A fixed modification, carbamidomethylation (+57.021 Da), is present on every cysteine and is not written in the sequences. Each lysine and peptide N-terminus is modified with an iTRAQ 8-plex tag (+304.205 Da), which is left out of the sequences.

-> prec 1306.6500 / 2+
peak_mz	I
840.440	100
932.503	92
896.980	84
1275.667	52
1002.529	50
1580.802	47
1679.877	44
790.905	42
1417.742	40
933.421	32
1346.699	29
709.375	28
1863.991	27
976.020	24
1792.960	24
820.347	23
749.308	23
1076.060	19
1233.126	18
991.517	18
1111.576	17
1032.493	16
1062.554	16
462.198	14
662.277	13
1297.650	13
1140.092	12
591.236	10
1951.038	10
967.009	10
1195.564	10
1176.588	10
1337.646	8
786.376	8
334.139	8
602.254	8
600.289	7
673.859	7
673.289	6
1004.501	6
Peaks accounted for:
m/z 334.139: y2
m/z 462.198: y4
m/z 591.236: y5
m/z 662.277: y6
m/z 749.308: y7
m/z 820.347: y8
m/z 933.421: y9
m/z 991.517: b6
m/z 1032.493: y10
m/z 1062.554: b7
m/z 1176.588: b8
m/z 1195.564: y11
m/z 1275.667: b9
m/z 1297.650: prec-H2O++
m/z 1337.646: y13
m/z 1346.699: b10
m/z 1417.742: b11
m/z 1580.802: b12
m/z 1679.877: b13
m/z 1792.960: b14
m/z 1863.991: b15
m/z 1951.038: b16
Sequence: LSDEEIANVAAYVLASAEAGWE
Probability: 99%
PTMs: only the fixed ones
Chemical formula: C109[13C]7H178N27[15N]O40
Calculated monoisotopic mass: 2611.2960 Da
Backbone bonds with an ion: 14 of 21
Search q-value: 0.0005
Stretches of unproven order: L1-I6, A19-G20, W21-E22

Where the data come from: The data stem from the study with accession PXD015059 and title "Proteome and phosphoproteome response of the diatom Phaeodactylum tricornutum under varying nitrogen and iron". Sample species: Phaeodactylum tricornutum. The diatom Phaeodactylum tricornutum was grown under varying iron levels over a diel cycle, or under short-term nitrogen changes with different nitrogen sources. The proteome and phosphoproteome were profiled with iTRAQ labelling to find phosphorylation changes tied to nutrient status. The sample: material: cells. The protease here was trypsin. Run on LTQ Orbitrap Velos.